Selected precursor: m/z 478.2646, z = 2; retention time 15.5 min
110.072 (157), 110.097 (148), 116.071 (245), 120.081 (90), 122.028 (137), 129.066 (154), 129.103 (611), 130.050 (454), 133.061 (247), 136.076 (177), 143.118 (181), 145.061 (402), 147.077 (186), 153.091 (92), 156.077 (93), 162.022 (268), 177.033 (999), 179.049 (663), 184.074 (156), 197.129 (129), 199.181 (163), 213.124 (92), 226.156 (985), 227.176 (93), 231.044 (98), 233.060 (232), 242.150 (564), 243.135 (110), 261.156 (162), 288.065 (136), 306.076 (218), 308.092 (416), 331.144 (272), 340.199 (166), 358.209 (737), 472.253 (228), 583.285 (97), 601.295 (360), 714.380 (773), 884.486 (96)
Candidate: AGILENPKN - confident
PTMs: none
Molecular formula: C41H70N12O14
Calculated mass: 954.5134 Da
Precursor mass error: +1.3 ppm
Share of listed intensity explained: 31%
Bond coverage: 8 of 8
From protein: Argininosuccinate synthase (Ass1, P16460)
Peaks accounted for: y1 133.061, y2 261.156, y3 358.209, y4 472.253, y5 601.295, y6 714.380, y8 884.486, b2 129.066, b3 242.150, y3-H2O 340.199, y5-H2O 583.285

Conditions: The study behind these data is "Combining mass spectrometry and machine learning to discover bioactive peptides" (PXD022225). Sample organism: Mus musculus. The sample: material: liver; strain: C57BL/KS; genotype: Lepr db/+; health: lean control; time: age 15 weeks. Undigested sample; no protease applied. Fragmented using HCD.